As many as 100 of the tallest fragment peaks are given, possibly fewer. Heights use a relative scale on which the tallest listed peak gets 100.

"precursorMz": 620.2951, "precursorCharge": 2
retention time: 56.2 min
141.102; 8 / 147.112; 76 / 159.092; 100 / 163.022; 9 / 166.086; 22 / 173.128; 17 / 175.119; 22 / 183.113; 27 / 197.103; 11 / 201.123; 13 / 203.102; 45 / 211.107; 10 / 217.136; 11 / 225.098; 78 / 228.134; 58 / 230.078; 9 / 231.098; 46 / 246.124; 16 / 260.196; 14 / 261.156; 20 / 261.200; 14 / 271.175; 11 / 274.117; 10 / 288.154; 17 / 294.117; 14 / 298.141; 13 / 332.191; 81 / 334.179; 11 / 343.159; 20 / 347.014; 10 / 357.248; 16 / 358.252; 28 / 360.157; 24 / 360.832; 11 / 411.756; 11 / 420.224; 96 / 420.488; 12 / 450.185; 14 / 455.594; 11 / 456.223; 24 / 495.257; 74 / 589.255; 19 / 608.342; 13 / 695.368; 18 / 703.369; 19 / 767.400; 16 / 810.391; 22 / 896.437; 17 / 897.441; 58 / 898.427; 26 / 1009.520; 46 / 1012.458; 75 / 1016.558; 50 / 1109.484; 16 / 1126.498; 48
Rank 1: INN(deam)SDSLYANK
ID confidence: very high, 99%
Mods: deamidation on N3 | Theoretical neutral mass: 1238.5779 Da | Matched intensity: 37% | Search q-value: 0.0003 | From protein: fructose-bisphosphate aldolase (B9G79_07520, A0A1Z3N7L0) | Residues: 103-113 | Observed mass: 1238.576 Da | Order not shown by the fragments: none
Annotated peaks: 147.11 is y1 | 211.11 is b2-NH3 | 228.13 is b2 | 261.16 is y2 | 332.19 is y3 | 343.16 is b3 | 495.26 is y4 | 608.34 is y5 | 695.37 is y6 | 810.39 is y7 | 897.44 is y8 | 1012.46 is y9 | 1109.48 is y10-NH3 | 1126.50 is y10

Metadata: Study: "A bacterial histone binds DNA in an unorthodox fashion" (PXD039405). Sample conditions: organism: Bdellovibrio bacteriovorus; material: cells; extract: whole cell extract; method: Q Exactive, HCD, 120 min gradient. Protease for the digest: trypsin. Fragmentation technique: HCD.